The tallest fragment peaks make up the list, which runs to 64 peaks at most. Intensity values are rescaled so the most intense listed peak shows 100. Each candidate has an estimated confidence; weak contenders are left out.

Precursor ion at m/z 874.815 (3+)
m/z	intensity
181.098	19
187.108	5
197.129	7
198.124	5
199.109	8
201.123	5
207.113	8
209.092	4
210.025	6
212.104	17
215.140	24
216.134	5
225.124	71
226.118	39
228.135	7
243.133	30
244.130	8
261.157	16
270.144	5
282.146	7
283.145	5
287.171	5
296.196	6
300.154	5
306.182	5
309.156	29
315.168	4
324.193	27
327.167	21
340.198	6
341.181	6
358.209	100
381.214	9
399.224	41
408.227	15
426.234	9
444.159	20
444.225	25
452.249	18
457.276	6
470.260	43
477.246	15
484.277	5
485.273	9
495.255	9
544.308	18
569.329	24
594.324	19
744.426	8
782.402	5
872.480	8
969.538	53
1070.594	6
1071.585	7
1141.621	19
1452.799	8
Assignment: (+42.01)-LSVGAVSSKPTTPTIATPQTVSVPNK
Match confidence: 0.90
From protein: Transcription initiation factor TFIID subunit 9B (TAF9B, Q9HBM6) | Protein positions: 146-171 | Species: Homo sapiens | Measured neutral mass: 2621.423 Da
Matched peaks:
181.098  int. PT-H2O
187.108  int. SV
197.129  int. VP
198.124  int. PQ-CO
199.109  int. PT
201.123  int. TV
212.104  int. PN
215.140  a2
216.134  int. SK
225.124  b2-H2O
226.118  int. PQ
228.135  int. VGA
243.133  b2
244.130  y2-NH3
261.157  y2
270.144  int. ATP
282.146  int. PTT-H2O
300.154  int. PTT
309.156  int. TPQ-H2O
315.168  int. SVGA
324.193  b3-H2O
327.167  int. TPQ
340.198  y3-H2O
341.181  y3-NH3
358.209  y3
381.214  b4-H2O
399.224  b4
426.234  int. PQTV
452.249  b5-H2O
457.276  y4
470.260  b5
484.277  int. PTIAT
485.273  y9++
544.308  y5
569.329  b6
744.426  y7
872.480  y8
969.538  y9
1070.594  y10
1141.621  y11
1452.799  y14

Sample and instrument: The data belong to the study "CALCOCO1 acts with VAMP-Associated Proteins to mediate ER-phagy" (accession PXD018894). Organism(s): Homo sapiens. Conditions of this sample: strain: Flp-In T-REx HEK293; material: cell lysate; genotype: stable expression of EGFP-CALCOCO1; treatment: bait: EGFP-CALCOCO1; extract: GFP immunoprecipitate. Digest: trypsin. The measurements used Q Exactive as the mass spectrometer and HCD for fragmentation.